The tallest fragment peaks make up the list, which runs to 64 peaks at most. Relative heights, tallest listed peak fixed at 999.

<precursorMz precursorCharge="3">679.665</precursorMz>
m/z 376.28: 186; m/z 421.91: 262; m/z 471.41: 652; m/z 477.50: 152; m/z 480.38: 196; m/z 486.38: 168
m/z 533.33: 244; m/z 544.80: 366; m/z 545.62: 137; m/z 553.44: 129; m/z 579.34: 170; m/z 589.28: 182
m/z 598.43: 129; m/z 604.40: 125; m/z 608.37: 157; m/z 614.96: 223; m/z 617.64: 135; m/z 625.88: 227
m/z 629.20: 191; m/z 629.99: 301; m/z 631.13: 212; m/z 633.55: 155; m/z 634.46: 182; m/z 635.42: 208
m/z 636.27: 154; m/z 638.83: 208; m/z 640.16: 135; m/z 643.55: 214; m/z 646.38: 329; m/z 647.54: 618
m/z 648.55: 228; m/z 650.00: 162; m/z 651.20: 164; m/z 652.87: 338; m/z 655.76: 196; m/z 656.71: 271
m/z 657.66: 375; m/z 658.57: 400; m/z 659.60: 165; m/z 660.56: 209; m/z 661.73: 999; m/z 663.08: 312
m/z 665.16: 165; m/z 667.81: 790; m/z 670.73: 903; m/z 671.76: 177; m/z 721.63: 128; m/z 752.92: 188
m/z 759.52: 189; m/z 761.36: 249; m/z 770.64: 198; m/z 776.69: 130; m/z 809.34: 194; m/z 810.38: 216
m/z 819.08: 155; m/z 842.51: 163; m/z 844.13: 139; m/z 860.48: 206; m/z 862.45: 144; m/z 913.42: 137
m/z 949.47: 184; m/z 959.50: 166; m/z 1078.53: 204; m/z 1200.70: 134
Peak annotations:
533.33 → y4
544.80 → b8^2+
589.28 → y10^2+
629.99 → b10-H2O^2+
638.83 → b10^2+
640.16 → y11^2+
646.38 → y5 or b4
752.92 → b12^2+
759.52 → b5
761.36 → y6
842.51 → b6-H2O
860.48 → b6
862.45 → y7
949.47 → y8
959.50 → b7
1078.53 → y9
Suggested sequence: (+229.16)-AEESLTVESTDLNDER
Probability correct: 90%
Mods: a TMT 6/10/11-plex tag on the N-terminus
Chemical formula: C80[13C]4H138N21[15N]O36
Cleavages seen: 7 of 15
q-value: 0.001
Source protein: MKIAA3013 protein (Scaf11, Q6ZPE9)
Residues: 596-611
Taxon: Mus musculus
Neutral mass: 2035.973 Da
Order not fixed by the main ion series: A1-L5, D11-L12, N13-R16

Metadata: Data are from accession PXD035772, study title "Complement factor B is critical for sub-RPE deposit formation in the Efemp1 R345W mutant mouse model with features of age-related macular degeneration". The biological source of the sample is Mus musculus. The protease used was trypsin. Measured on Orbitrap Fusion Lumos (CID). Fragment masses are of low resolution, good to about 0.5 m/z.